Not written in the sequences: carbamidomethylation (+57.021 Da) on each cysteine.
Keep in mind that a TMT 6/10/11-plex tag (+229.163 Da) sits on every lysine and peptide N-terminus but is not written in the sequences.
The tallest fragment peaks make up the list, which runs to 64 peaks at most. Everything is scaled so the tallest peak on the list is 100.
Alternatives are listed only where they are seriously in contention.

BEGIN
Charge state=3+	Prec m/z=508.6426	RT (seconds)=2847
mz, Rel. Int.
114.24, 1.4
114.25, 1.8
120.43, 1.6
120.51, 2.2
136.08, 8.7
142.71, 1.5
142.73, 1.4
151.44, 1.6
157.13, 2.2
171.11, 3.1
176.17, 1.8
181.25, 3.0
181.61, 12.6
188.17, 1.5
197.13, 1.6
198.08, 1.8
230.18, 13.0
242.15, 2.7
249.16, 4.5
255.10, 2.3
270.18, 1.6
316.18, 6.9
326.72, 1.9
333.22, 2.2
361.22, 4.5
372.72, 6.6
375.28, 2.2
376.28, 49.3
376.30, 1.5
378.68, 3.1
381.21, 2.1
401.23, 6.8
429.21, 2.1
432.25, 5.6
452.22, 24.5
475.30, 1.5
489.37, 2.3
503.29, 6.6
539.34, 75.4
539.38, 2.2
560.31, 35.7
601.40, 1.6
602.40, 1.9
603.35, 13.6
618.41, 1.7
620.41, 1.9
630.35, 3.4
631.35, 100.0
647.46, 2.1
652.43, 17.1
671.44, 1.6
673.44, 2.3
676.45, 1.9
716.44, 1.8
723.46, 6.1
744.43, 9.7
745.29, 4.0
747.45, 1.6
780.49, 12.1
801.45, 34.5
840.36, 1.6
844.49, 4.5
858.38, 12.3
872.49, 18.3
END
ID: MAAGAIGALYK
Est. probability: 0.99
Other candidates: -
Modifications: only the fixed ones
Elemental formula: C64[13C]8H120N14[15N]2O17S
Precursor error: +7.4 ppm
Share of listed intensity explained: 73%
Bonds covered: 10 of 10
From protein: L-serine dehydratase 1 (sdaA, P16095)
Position in protein: 317-327
Cleavage: one end was not made by the enzyme
Ions assigned:
- 376.28: y1 +K
- 539.34: y2 +Y
- 270.18: y2(2+)
- 652.43: y3 +L
- 326.72: y3(2+)
- 723.46: y4 +A
- 780.49: y5 +G
- 361.22: b1 +M
- 432.25: b2 +A
- 503.29: b3 +A
- 560.31: b4 +G
- 631.35: b5 +A
- 744.43: b6 +I
- 801.45: b7 +G
- 872.49: b8 +A
- 333.22: a1
- 475.30: a3
- 603.35: a5
- 716.44: a6
- 844.49: a8
- 171.11: int IG
- 136.08: imm Y

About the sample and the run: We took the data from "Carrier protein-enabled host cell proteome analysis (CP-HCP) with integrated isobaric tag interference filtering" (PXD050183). Sample species: Escherichia coli. Cleaved with trypsin. Spectra were recorded on Orbitrap Fusion using HCD fragmentation.